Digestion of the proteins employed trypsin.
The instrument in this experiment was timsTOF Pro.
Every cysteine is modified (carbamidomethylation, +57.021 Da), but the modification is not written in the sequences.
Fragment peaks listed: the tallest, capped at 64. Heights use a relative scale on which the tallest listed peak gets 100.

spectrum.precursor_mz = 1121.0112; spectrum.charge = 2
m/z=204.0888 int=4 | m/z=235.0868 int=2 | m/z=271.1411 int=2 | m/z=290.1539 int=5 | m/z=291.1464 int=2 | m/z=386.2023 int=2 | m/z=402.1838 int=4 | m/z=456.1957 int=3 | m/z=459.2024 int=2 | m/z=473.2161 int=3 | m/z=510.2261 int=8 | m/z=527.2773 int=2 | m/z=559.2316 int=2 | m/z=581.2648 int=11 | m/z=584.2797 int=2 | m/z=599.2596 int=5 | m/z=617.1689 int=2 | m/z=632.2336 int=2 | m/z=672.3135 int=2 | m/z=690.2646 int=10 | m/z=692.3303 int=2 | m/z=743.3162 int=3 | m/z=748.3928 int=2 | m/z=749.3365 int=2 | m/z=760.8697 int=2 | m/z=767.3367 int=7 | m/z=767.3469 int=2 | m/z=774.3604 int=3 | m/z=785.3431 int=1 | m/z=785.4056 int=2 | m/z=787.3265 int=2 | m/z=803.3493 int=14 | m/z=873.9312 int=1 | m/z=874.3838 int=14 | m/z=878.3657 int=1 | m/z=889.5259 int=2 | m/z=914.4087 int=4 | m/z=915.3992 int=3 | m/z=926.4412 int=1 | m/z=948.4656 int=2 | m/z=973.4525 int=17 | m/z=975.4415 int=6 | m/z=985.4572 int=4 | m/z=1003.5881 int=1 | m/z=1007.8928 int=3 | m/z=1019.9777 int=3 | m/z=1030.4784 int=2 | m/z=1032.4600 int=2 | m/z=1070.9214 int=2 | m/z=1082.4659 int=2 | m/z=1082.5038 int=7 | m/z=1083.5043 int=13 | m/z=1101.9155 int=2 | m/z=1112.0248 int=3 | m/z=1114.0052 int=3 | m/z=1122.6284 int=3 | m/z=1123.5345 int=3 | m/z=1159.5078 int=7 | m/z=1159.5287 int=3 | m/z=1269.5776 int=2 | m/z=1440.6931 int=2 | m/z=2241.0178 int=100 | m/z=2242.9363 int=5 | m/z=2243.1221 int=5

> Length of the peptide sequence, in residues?
Peptide length = 21 residues.

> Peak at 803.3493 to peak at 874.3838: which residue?
The spacing comes out at 71.0345. That corresponds to alanine (A), residue mass 71.0371.

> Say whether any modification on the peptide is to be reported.
No, there is none to report.

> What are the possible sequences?
AMAQAGCLAVGEPAFWAGYDR
Confidence in the match: 99%

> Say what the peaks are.
510.2261 -> y4, 581.2648 -> y5, 767.3469 -> y6, 914.4087 -> y7, 985.4572 -> y8, 1082.5038 -> y9, 1019.9777 -> y19^2, 402.1838 -> b4, 473.2161 -> b5, 690.2646 -> b7, 803.3493 -> b8, 874.3838 -> b9, 973.4525 -> b10, 1030.4784 -> b11, 1159.5287 -> b12, 749.3365 -> y6-H2O, 975.4415 -> y18-H2O^2, 456.1957 -> b5-NH3, 785.3431 -> b8-H2O, 1112.0248 -> p-H2O^2, 2241.0178 -> p, 271.1411 -> int(AQA)

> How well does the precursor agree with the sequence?
Expected m/z 1121.0144; deviation -2.9 ppm.